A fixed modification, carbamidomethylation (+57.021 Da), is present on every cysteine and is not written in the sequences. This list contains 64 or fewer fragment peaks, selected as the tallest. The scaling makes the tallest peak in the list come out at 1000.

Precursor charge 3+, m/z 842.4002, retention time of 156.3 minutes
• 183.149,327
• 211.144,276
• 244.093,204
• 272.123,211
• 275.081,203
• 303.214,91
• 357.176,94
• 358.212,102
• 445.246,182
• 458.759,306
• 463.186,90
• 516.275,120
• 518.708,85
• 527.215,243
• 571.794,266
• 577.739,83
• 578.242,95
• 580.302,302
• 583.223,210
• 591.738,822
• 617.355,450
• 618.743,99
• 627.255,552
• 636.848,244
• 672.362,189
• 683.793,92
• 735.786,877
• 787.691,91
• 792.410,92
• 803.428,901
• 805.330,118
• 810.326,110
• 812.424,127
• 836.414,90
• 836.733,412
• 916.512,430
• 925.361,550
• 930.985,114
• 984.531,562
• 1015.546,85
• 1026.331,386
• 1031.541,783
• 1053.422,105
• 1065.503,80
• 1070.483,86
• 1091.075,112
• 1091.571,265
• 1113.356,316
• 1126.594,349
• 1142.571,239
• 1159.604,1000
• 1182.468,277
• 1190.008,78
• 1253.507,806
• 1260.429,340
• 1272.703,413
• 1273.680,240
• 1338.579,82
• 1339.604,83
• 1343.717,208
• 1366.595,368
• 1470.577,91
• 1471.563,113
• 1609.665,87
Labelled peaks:
y2 +RK: 303.21
y4 +QW: 617.36
y5 +W: 803.43
y6 +L: 916.51
y6++: 458.76
y7 +D: 1031.54
y7++: 516.28
y8 +Q: 1159.60
y8++: 580.30
y9 +I: 1272.70
y9++: 636.85
y10 +A: 1343.72
y10++: 672.36
b2 +NC: 275.08
b4 +FR: 578.24
b6 +MT: 810.33
b7 +D: 925.36
b7++: 463.19
b8 +Q: 1053.42
b8++: 527.22
b9 +E: 1182.47
b9++: 591.74
b10 +A: 1253.51
b10++: 627.26
b11 +I: 1366.60
b11++: 683.79
b13 +QD: 1609.67
b13++: 805.33
y8-NH3: 1142.57
y8-NH3++: 571.79
y12-NH3++: 792.41
b8-NH3++: 518.71
b9-NH3++: 583.22
b10-NH3++: 618.74
parent-NH3+++: 836.73
int DQ: 244.09
int IQD: 357.18
Candidate: NCFRMTDQEAIQDLWQWRK (confidence 0.99)
Mods: only the fixed ones; Chemical formula: C110H165N33O32S2; Error: +1.9 ppm; Intensity explained: 67%; Cleavages seen: 13 of 18; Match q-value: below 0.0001; Protein's organism: Mus musculus

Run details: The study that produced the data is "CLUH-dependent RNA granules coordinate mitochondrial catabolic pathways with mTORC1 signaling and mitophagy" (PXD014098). This one is from Mus musculus. Sample conditions: material: primary hepatocytes; genotype: liver-specific Cluh knockout. Digested with trypsin. Acquisition: HCD on Q Exactive.